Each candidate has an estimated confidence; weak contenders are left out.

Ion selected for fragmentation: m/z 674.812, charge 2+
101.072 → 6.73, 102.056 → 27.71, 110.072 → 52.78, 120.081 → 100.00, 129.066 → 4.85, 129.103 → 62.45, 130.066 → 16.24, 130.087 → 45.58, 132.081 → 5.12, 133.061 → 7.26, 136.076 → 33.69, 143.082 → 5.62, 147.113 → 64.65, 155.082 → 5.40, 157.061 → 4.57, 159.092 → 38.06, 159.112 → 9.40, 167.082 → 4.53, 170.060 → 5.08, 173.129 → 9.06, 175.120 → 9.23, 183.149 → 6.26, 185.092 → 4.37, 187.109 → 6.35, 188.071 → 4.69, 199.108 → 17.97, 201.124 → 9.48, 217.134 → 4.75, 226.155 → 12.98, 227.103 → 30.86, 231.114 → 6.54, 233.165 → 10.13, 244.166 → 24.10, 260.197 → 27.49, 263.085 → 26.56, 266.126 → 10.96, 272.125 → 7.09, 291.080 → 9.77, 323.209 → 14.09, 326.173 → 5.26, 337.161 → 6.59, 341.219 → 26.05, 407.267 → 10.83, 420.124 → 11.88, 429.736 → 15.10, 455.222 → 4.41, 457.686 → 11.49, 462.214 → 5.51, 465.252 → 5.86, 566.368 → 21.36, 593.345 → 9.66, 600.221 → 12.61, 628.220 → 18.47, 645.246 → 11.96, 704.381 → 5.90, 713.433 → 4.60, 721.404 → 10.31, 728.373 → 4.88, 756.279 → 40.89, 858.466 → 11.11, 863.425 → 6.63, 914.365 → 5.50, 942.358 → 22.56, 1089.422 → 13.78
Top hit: C(pyrocam)FEAHQWFLK, 0.75
Observed mass: 1347.609 Da
Explained peaks:
101.072 → 6.73 "imm Q", 102.056 → 27.71 "imm E", 110.072 → 52.78 "imm H", 120.081 → 100.00 "imm F", 129.066 → 4.85 "unknown", 129.103 → 62.45 "y1-H2O", 130.066 → 16.24 "unknown", 130.087 → 45.58 "y1-NH3", 132.081 → 5.12 "unknown", 133.061 → 7.26 "unknown", 136.076 → 33.69 "unknown", 143.082 → 5.62 "unknown", 147.113 → 64.65 "y1", 155.082 → 5.40 "unknown", 157.061 → 4.57 "unknown", 159.092 → 38.06 "imm W", 159.112 → 9.40 "unknown", 167.082 → 4.53 "unknown", 170.060 → 5.08 "unknown", 173.129 → 9.06 "unknown", 175.120 → 9.23 "unknown", 183.149 → 6.26 "unknown", 185.092 → 4.37 "unknown", 187.109 → 6.35 "unknown", 188.071 → 4.69 "unknown", 199.108 → 17.97 "unknown", 201.124 → 9.48 "unknown", 217.134 → 4.75 "unknown", 226.155 → 12.98 "unknown", 227.103 → 30.86 "unknown", 231.114 → 6.54 "unknown", 233.165 → 10.13 "unknown", 244.166 → 24.10 "unknown", 260.197 → 27.49 "y2", 263.085 → 26.56 "a2", 266.126 → 10.96 "HQ internal", 272.125 → 7.09 "unknown", 291.080 → 9.77 "b2", 323.209 → 14.09 "unknown", 326.173 → 5.26 "unknown", 337.161 → 6.59 "AHQ internal", 341.219 → 26.05 "unknown", 407.267 → 10.83 "y3", 420.124 → 11.88 "b3", 429.736 → 15.10 "y6 2+", 455.222 → 4.41 "unknown", 457.686 → 11.49 "unknown", 462.214 → 5.51 "QWF internal", 465.252 → 5.86 "y7 2+", 566.368 → 21.36 "unknown", 593.345 → 9.66 "y4", 600.221 → 12.61 "a5", 628.220 → 18.47 "b5", 645.246 → 11.96 "unknown", 704.381 → 5.90 "y5-NH3", 713.433 → 4.60 "unknown", 721.404 → 10.31 "y5", 728.373 → 4.88 "unknown", 756.279 → 40.89 "b6", 858.466 → 11.11 "y6", 863.425 → 6.63 "unknown", 914.365 → 5.50 "a7", 942.358 → 22.56 "b7", 1089.422 → 13.78 "b8"

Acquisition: Protease used: trypsin. These are HCD spectra acquired on Q Exactive HF.